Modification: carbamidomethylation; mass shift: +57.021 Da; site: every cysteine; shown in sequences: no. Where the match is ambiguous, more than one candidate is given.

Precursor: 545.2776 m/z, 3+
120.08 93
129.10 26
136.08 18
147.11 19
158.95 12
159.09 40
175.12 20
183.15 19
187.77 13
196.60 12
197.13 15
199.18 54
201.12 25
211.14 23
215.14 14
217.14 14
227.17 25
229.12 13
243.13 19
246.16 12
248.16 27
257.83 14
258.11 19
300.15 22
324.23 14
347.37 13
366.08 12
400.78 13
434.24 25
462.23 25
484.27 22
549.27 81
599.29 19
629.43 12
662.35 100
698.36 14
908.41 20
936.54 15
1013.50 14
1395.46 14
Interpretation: ILQELEDMIDWTK
How sure: very strong
Modifications: none; Chemical formula: C73H116N16O24S; Theoretical neutral mass: 1632.8069 Da; Precursor mass error: +2.5 ppm; Explained intensity: 54%; Cleavages seen: 8 of 12; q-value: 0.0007; Source protein: Spectrin beta chain (TRIADDRAFT_32414, B3SAT8); Observed mass: 1632.811 Da
Ion assignments: 129.10 (y(1)-H2O), 147.11 (y(1)), 159.09 (immonium W), 199.18 (a(2)), 201.12 (internal-ID-CO), 215.14 (internal-EL-CO), 227.17 (b(2)), 229.12 (internal-ID), 243.13 (internal-EL), 248.16 (y(2)), 258.11 (internal-QE), 434.24 (y(3)), 484.27 (b(4)), 549.27 (y(4)), 662.35 (y(5)), 908.41 (y(7))

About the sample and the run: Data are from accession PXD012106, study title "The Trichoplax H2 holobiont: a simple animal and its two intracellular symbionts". This one is from Trichoplax sp. H2. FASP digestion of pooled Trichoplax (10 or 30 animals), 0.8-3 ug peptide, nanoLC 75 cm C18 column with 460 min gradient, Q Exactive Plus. Conditions of this sample: material: whole animals. Proteins were cut into peptides with trypsin. The data were collected using HCD fragmentation.